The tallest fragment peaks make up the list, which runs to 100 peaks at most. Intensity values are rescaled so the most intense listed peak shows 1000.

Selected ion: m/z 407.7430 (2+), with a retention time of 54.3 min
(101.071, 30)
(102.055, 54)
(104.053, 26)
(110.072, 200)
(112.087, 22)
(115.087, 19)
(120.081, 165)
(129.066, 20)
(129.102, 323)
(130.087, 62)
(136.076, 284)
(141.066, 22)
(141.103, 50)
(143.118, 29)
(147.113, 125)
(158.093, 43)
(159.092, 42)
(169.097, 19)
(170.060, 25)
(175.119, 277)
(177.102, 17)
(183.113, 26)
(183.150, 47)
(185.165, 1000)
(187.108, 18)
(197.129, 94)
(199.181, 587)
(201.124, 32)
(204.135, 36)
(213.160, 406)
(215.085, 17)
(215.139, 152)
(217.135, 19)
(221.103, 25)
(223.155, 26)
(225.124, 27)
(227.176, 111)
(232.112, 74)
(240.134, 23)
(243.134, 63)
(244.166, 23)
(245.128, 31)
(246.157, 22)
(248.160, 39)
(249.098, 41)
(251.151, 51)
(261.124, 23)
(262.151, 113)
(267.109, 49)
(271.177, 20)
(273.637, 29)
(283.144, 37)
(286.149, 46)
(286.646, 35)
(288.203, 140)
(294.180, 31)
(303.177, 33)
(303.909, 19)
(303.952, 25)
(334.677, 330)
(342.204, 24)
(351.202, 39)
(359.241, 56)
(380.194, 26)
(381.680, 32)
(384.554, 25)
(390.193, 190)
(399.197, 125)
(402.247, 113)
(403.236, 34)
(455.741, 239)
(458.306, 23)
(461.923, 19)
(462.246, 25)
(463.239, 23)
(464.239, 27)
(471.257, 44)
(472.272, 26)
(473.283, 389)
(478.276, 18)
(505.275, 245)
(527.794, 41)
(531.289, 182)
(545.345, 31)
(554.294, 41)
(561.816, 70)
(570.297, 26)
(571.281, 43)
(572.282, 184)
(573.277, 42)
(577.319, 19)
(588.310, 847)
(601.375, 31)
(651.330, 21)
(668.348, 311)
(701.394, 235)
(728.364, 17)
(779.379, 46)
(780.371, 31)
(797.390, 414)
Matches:
* LLDGLQR (50%)
* LLDGIQR (50%)
Leucine and isoleucine cannot be told apart here.
Peak labels, taking the likeliest candidate:
  588.310 y5
  199.181 a2
  473.283 y4
  175.119 y1
  701.394 y6
  227.176 b2
  286.149 y2-NH3
  158.093 y1-NH3
  571.281 y5-NH3
  351.202 y6^2+
  303.177 y2
  101.071 imm. Q
  570.297 y5-H2O
  342.204 b3
  112.087 imm. R-NH3
Likely also present: VLVIEHENLR, 3+, precursor 407.90. Ions: b2 213.160, y2 288.203, y3 402.247, y4 531.289, y5 668.348, y6 797.390

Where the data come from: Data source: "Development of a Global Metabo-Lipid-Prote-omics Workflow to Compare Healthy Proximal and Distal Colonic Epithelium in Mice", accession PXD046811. The sample under study is from Mus musculus. Protein digestion was performed with trypsin. Acquisition: HCD on Q Exactive HF-X.